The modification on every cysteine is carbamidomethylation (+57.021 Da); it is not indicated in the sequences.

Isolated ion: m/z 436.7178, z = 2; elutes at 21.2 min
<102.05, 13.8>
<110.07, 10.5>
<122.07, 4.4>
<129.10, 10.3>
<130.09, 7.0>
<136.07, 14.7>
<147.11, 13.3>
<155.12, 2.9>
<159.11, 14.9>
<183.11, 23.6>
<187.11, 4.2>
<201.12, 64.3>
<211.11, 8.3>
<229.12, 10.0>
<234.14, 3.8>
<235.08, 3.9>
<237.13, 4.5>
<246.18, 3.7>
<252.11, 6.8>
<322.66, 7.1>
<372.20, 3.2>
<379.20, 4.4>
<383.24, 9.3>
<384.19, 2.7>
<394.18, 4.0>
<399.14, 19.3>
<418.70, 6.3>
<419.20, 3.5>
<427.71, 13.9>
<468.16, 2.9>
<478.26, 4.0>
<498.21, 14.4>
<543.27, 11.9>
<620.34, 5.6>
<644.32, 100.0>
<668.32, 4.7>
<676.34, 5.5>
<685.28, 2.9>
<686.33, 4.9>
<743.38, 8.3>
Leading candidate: [+42.0106]-SVTCHVK - 99%
Error: -1.3 ppm; Order not fixed by the main ion series: none
Peaks accounted for: [(102.05, "a1"), (110.07, "H immonium"), (129.10, "y1-H2O"), (130.09, "y1-NH3"), (147.11, "y1"), (201.12, "a2"), (211.11, "b2-H2O"), (229.12, "b2"), (237.13, "int(HV)"), (246.18, "y2"), (322.66, "y5^2"), (372.20, "y6^2"), (383.24, "y3"), (399.14, "int(TCH)"), (427.71, "precursor-H2O^2"), (498.21, "int(VTCH)"), (543.27, "y4"), (644.32, "y5"), (743.38, "y6")]

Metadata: Material from Homo sapiens was analysed. Cleaved with trypsin. The experiment used HCD for fragmentation.